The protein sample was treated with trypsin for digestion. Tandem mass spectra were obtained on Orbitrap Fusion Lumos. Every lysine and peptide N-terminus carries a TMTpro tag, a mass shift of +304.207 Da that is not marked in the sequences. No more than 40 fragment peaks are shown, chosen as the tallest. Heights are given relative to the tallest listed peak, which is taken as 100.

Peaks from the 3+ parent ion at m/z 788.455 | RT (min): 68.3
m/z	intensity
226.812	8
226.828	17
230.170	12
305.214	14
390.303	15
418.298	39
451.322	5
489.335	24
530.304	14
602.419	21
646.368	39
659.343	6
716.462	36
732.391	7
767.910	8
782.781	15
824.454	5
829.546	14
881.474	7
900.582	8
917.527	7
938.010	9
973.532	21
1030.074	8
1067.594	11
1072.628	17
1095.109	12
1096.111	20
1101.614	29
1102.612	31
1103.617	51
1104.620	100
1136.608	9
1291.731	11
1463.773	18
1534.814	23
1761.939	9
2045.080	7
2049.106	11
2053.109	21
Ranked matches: {"IALNIAGDAEKEQINR": "95%"}
PTMs: only the fixed ones | Theoretical neutral mass: 2362.3466 Da | Explained intensity: 52% | Bonds covered: 9 of 15 | Neutral mass: 2362.343 Da | Stretches of unproven order: G7-D8, A9-K11, Q13-R16
What each peak is: 305.214: cleaved tag, 390.303: a1, 418.298: b1, 489.335: b2, 530.304: y4, 602.419: b3, 646.368: y8++, 659.343: y5, 716.462: b4, 732.391: y10++, 767.910: y11++, 782.781: parent-NH3+++, 824.454: y12++, 829.546: b5, 881.474: y13++, 900.582: b6, 917.527: b12++, 938.010: y14++, 973.532: y15++, 1072.628: b8, 1291.731: y8, 1463.773: y10, 1534.814: y11, 1761.939: y13